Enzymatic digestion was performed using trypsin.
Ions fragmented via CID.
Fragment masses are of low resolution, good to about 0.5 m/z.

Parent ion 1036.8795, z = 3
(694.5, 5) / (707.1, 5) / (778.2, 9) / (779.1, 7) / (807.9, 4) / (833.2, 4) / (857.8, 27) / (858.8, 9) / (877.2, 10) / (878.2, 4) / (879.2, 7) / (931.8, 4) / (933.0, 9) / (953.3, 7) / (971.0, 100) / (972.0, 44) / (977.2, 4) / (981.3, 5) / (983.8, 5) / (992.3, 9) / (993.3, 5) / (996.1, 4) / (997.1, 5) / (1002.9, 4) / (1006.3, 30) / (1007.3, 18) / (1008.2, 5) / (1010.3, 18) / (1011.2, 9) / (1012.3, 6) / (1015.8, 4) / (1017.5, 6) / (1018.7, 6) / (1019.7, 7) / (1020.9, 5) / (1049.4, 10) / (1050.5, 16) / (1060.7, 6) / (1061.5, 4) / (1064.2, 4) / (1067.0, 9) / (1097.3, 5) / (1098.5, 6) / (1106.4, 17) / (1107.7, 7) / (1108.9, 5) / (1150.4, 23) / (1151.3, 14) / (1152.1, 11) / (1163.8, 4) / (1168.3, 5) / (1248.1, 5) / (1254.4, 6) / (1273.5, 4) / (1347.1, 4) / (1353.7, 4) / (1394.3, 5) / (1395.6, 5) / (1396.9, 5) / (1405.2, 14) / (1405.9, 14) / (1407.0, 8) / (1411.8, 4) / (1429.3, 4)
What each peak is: 707.1 y5, 778.2 y6 +A, 877.2 y7 +V, 857.8 y15^2, 971.0 y17^2 +PE, 1006.3 y18^2 +A, 1106.4 y20^2 +LS, 1010.3 b10, 1067.0 b21^2, 1273.5 y11-NH3, 992.3 b10-H2O, 1150.4 b12-H2O, 878.2 y7 iso1, 993.3 b10-H2O iso1, 1011.2 b10 iso1, 1151.3 b12-H2O iso1
Peptide matches:
- TALVSIQALLSAPEPDDPQDAVVAQQYLR | good
Chemical formula: C137H222N36O46
Precursor error: +0.9 ppm
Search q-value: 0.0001
Residues the ladder does not order: T1-L9, P13-E14, P15-A21, Q25-R29